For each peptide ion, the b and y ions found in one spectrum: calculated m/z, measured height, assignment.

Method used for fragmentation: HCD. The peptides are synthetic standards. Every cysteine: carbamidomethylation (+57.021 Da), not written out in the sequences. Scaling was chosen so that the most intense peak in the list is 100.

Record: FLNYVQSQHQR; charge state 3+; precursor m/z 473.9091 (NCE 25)
882.454;7 (y7),
783.386;13 (y6),
655.327;11 (y5),
637.334;14 (b5),
636.826;23 (y10^2),
580.284;100 (y9^2),
568.295;3 (y4),
523.262;20 (y8^2),
441.731;17 (y7^2),
440.236;5 (y3),
392.196;5 (y6^2),
375.203;4 (b3),
303.178;4 (y2),
261.160;15 (b2),
175.119;2 (y1)

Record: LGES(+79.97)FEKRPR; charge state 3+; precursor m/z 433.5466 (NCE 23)
743.265;1 (b6),
593.274;100 (y9^2),
564.763;11 (y8^2),
500.242;10 (y7^2),
416.743;6 (y6^2),
343.209;2 (y5^2),
300.155;2 (b3),
278.688;14 (y4^2),
272.172;2 (y2),
175.119;2 (y1),
171.113;10 (b2)

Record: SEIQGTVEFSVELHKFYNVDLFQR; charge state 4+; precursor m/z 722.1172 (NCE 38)
1894.981;1 (y15),
1708.881;3 (y13),
1579.838;4 (y12),
1466.754;17 (y11),
1329.695;31 (y10),
1214.618;2 (y20^2),
1201.600;54 (y9),
1135.584;2 (y18^2),
1086.050;7 (y17^2),
1054.532;31 (y8),
1021.528;11 (y16^2),
947.994;7 (y15^2),
933.476;1 (y23^3),
904.478;6 (y14^2),
891.468;19 (y7),
854.944;6 (y13^2),
844.405;2 (b8),
790.423;7 (y12^2),
777.425;12 (y6),
733.881;16 (y11^2),
715.362;1 (b7),
678.357;34 (y5),
665.351;10 (y10^2),
563.330;65 (y4),
515.246;3 (b5),
458.225;2 (b4),
450.246;16 (y3),
330.166;13 (b3),
303.178;8 (y2),
217.082;100 (b2),
175.119;22 (y1)

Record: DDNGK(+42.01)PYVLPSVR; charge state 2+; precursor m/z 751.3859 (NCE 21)
1157.668;3 (y10),
1044.500;8 (b9),
930.541;100 (y8),
833.488;1 (y7),
670.425;2 (y6),
572.231;33 (b5),
571.356;17 (y5),
550.827;3 (y9^2),
458.272;17 (y4),
402.126;3 (b4)

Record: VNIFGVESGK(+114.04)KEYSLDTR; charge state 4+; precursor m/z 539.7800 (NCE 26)
1011.511;2 (y8),
915.455;82 (y15^2),
883.416;6 (y7),
841.921;100 (y14^2),
813.410;15 (y13^2),
763.876;69 (y12^2),
759.404;2 (b7),
754.373;11 (y6),
701.870;1 (b12^2),
699.355;69 (y11^2),
686.348;19 (y17^3),
655.839;22 (y10^2),
648.334;49 (y16^3),
630.361;7 (b6),
627.328;8 (y9^2),
610.639;78 (y15^3),
591.310;22 (y5),
573.301;1 (b10^2),
561.616;37 (y14^3),
542.609;9 (y13^3),
531.293;12 (b5),
509.586;7 (y12^3),
506.259;5 (y8^2),
504.278;13 (y4),
474.271;2 (b4),
466.572;8 (y11^3),
437.561;1 (y10^3),
391.194;15 (y3),
377.690;1 (y6^2),
327.203;16 (b3),
296.158;2 (y5^2),
276.167;59 (y2),
252.642;2 (y4^2),
214.119;85 (b2),
175.119;2 (y1)

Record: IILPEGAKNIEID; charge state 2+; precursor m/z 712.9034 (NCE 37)
1198.631;2 (y11),
1178.678;2 (b11),
1085.547;11 (y10),
988.495;3 (y9),
936.551;2 (b9),
859.452;5 (y8),
802.430;1 (y7),
731.393;4 (y6),
543.277;4 (y10^2),
340.259;4 (b3),
247.129;14 (y2),
227.175;100 (b2),
134.045;5 (y1)

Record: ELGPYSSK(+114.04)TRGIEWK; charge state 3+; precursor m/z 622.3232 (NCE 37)
1468.754;16 (y11),
1305.691;41 (y10),
1290.644;31 (b11),
1233.622;13 (b10),
1218.659;21 (y9),
889.489;30 (y7),
811.918;37 (y13^2),
788.441;8 (y6),
783.407;27 (y12^2),
734.881;65 (y11^2),
653.349;100 (y10^2),
645.826;7 (b11^2),
632.340;14 (y5),
617.315;17 (b10^2),
609.833;33 (y9^2),
566.317;8 (y8^2),
462.235;9 (y3),
394.724;7 (y6^2),
333.192;100 (y2),
300.155;8 (b3),
243.134;22 (b2),
147.113;72 (y1)

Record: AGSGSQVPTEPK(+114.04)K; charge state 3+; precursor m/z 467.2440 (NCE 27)
912.515;4 (y7),
813.446;100 (y6),
716.394;13 (y5),
636.333;5 (y11^2),
627.310;4 (b12^2),
615.346;10 (y4),
592.817;3 (y10^2),
587.278;8 (b7),
488.210;20 (b6),
486.303;39 (y3),
456.761;6 (y7^2),
407.227;62 (y6^2),
389.251;3 (y2),
360.151;6 (b5),
273.119;9 (b4),
243.655;4 (y3^2),
216.098;18 (b3),
147.113;3 (y1),
129.066;12 (b2)

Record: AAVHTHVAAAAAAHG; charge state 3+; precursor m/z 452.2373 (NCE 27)
1071.569;2 (b12),
1000.532;6 (b11),
976.496;5 (y11),
929.495;4 (b10),
875.448;8 (y10),
858.458;5 (b9),
787.421;7 (b8),
738.389;11 (y9),
716.384;11 (b7),
642.334;11 (y14^2),
640.336;24 (b14^2),
639.321;92 (y8),
617.315;100 (b6),
606.815;33 (y13^2),
571.807;4 (b13^2),
568.284;89 (y7),
557.281;54 (y12^2),
536.288;44 (b12^2),
500.770;44 (b11^2),
497.247;57 (y6),
488.752;21 (y11^2),
480.257;13 (b5),
465.251;57 (b10^2),
438.228;6 (y10^2),
429.733;57 (b9^2),
426.210;41 (y5),
394.214;86 (b8^2),
379.209;8 (b4),
369.698;6 (y9^2),
358.696;85 (b7^2),
355.172;24 (y4),
320.164;2 (y8^2),
309.161;56 (b6^2),
284.646;4 (y7^2),
284.135;21 (y3),
249.127;5 (y6^2),
242.150;7 (b3),
213.098;80 (y2),
143.081;33 (b2)